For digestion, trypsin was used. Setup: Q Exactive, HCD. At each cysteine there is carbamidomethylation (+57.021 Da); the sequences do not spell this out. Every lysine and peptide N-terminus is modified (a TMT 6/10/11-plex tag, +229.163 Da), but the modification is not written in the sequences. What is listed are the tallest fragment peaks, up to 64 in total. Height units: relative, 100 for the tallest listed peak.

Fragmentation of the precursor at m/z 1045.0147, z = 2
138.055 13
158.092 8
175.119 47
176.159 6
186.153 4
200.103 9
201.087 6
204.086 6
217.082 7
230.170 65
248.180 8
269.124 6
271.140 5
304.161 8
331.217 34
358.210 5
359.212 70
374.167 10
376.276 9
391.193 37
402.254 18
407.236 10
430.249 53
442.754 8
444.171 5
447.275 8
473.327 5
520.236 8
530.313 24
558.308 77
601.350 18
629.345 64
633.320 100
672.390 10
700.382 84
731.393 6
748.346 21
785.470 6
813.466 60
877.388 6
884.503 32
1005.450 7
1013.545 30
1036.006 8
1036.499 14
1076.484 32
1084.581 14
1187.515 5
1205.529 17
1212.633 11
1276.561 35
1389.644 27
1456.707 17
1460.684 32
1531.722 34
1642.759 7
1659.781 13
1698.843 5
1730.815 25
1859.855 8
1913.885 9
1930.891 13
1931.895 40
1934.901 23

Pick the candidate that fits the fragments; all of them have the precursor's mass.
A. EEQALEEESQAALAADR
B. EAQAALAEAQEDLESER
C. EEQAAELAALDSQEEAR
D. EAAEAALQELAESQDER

The answer is EAQAALAEAQEDLESER, option B.

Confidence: 99%
Labelled peaks: 158.09 y(1)-NH3+ | 175.12 y(1)+ | 200.10 internal AQ | 201.09 internal AE | 217.08 internal ES | 230.17 intact tag | 271.14 internal AQA | 304.16 y(2)+ | 331.22 a(1)+ | 359.21 b(1)+ | 374.17 y(3)-NH3+ | 391.19 y(3)+ | 402.25 a(2)+ | 430.25 b(2)+ | 444.17 internal AQED | 520.24 y(4)+ | 530.31 a(3)+ | 558.31 b(3)+ | 601.35 a(4)+ | 629.35 b(4)+ | 633.32 y(5)+ | 672.39 a(5)+ | 700.38 b(5)+ | 748.35 y(6)+ | 785.47 a(6)+ | 813.47 b(6)+ | 877.39 y(7)+ | 884.50 b(7)+ | 1005.45 y(8)+ | 1013.55 b(8)+ | 1036.01 prec-H2O++ | 1036.50 prec-NH3++ | 1076.48 y(9)+ | 1084.58 b(9)+ | 1187.52 y(10)-H2O+ | 1205.53 y(10)+ | 1212.63 b(10)+ | 1276.56 y(11)+ | 1389.64 y(12)+ | 1456.71 b(12)+ | 1460.68 y(13)+ | 1531.72 y(14)+ | 1642.76 y(15)-NH3+ | 1659.78 y(15)+ | 1698.84 b(14)+ | 1730.82 y(16)+